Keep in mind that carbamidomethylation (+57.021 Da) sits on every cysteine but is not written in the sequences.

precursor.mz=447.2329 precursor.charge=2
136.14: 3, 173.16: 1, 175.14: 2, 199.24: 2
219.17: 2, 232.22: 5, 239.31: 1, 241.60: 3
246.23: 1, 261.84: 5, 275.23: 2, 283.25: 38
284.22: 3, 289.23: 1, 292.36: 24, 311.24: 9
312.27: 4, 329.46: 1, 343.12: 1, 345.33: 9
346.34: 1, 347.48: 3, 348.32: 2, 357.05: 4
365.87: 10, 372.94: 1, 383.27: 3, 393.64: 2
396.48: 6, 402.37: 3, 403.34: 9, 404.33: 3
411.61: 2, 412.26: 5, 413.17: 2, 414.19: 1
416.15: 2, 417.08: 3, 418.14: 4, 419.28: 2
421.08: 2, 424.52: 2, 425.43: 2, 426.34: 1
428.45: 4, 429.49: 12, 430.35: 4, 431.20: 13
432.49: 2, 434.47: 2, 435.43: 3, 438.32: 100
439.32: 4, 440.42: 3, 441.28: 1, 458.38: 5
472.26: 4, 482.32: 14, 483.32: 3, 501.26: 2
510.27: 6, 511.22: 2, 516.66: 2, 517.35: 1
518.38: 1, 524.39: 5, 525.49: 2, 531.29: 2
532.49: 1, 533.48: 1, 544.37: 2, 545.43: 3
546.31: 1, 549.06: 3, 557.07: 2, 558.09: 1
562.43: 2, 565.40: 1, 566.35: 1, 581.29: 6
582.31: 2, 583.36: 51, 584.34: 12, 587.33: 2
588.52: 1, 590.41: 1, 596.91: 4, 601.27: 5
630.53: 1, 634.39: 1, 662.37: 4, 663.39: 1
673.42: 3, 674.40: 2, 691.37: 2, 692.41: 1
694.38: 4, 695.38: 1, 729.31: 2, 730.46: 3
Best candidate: YFTHLGR, probability 0.99
Mods: none | Formula: C42H60N12O10 | Calculated mass: 892.4555 Da | Error: -4.8 ppm | Cleavages seen: 5 of 6 | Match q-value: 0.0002 | Order not fixed by the main ion series: G6-R7
Fragment assignments:
prec-H2O^2+: 438.32
y5: 583.36
a2: 283.25
y5^2+: 292.36
y4: 482.32
y5 iso1: 584.34
y6^2+: 365.87
y3: 345.33
b2: 311.24
b3: 412.26
y2: 232.22
b5: 662.37
y6: 730.46
y4 iso1: 483.32
b5 iso1: 663.39

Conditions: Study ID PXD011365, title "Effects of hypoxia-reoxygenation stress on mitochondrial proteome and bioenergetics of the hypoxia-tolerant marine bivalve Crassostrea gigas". Sample from Magallana gigas. Recorded for this sample: material: gill mitochondria; extract: phosphoprotein-enriched mitochondrial proteins. Protein cleavage by trypsin. Low-resolution MS/MS; allow 0.5 m/z on fragment masses.